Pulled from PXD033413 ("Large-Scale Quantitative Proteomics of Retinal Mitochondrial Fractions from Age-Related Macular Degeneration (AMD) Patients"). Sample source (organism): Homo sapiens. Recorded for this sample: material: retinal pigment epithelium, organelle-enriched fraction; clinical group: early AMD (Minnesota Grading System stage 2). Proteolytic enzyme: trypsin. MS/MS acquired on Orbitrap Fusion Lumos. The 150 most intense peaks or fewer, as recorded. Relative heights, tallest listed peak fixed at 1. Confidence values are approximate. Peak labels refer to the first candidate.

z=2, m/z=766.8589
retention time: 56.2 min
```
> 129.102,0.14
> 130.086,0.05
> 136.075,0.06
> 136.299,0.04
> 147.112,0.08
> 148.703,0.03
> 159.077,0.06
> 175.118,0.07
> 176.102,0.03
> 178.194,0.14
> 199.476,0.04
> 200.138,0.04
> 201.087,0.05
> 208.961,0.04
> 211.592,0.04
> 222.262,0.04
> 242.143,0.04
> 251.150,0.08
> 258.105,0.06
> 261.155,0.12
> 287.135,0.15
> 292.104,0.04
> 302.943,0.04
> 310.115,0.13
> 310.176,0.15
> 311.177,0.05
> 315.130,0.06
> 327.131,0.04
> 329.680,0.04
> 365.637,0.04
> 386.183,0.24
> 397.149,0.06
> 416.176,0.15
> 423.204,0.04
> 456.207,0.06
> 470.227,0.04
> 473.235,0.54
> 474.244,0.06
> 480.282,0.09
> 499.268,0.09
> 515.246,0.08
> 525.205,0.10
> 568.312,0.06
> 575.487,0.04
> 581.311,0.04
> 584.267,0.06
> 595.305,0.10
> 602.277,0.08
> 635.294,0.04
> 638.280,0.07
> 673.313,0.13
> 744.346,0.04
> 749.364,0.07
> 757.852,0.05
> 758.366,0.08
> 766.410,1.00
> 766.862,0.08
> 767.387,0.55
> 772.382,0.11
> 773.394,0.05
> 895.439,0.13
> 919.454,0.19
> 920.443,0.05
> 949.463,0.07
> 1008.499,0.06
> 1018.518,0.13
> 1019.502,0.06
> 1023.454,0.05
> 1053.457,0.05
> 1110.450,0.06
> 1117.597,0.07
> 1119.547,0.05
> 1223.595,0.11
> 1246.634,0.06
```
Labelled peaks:
310.176  y2+
129.102  y1-H2O+
895.439  y8+
310.115  b3+
1223.595  y11+
595.305  y5+
525.205  b5+
480.282  y4+
147.112  y1+
766.862  precursor++
638.280  b6+
1008.499  y9+
397.149  b4+
1110.450  b11+
136.075  immonium Y
1053.457  b10+
1119.547  y10-NH3+
311.177  y2+ isotope
757.852  precursor-H2O++
130.086  y1-NH3+
292.104  b3-H2O+
Best candidate: DGHSQLGGWN(deam)GIYK
Confidence in the match: secure, 98%
Close rivals: none
Calculated mass: 1531.7056 Da
Mass error: -1.5 ppm
Cleavages seen: 9 of 13
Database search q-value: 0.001
Source protein: Arylsulfatase D (ARSD, P51689)